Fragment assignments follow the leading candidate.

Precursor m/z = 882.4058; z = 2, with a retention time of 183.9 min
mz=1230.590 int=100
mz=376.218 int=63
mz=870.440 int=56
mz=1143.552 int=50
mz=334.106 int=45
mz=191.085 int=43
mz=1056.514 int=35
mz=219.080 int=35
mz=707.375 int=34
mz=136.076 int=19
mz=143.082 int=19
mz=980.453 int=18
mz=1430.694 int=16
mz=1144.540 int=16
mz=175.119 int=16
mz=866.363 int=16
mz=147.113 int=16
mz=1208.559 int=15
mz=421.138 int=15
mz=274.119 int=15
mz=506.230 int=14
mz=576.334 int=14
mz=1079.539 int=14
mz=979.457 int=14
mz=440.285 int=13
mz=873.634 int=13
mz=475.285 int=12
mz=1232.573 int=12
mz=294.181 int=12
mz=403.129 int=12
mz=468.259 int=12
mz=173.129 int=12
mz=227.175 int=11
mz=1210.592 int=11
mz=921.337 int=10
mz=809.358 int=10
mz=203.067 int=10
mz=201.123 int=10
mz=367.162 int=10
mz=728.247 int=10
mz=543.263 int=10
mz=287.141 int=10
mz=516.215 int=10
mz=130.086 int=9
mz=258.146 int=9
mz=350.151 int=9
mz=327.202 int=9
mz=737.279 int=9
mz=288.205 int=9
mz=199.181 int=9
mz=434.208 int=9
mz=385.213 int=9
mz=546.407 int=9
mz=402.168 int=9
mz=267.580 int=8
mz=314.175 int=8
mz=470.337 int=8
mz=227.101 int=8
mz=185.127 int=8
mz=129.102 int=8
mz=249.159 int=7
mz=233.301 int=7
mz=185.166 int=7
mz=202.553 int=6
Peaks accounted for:
- y10, 1230.590
- y3, 376.218
- y7, 870.440
- y9, 1143.552
- b3, 334.106
- a2, 191.085
- y8, 1056.514
- b2, 219.080
- y6, 707.375
- Imm-Y, 136.076
- y12, 1430.694
- y1, 147.113
- b4, 421.138
- SW internal, 274.119
- y5, 576.334
- y4, 475.285
- b4-H2O, 403.129
- SL-CO internal, 173.129
- DS internal, 203.067
- SL internal, 201.123
- b5-H2O, 516.215
- y1-NH3, 130.086
- y2-NH3, 258.146
- WY internal, 350.151
- y1-H2O, 129.102
Best match: SMDSLSSWYMTVTQK 99%
Mods: none | Chemical formula: C76H118N18O26S2 | Calculated mass: 1762.7906 Da | Backbone bonds with an ion: 12 of 14 | From protein: Origin recognition complex subunit 3 (ORC3, Q9UBD5) | Location: 180-194 | Taxon: Homo sapiens | Observed mass: 1762.797 Da

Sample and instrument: The sample comes from Homo sapiens. Conditions of this sample: material: peripheral blood mononuclear cell nuclear extract; treatment: none (nuclear proteome); extract: nuclear extract, FASP digest; method: label-free, SAX fractionation; fraction: SAX pH 4. Fragmentation used: HCD.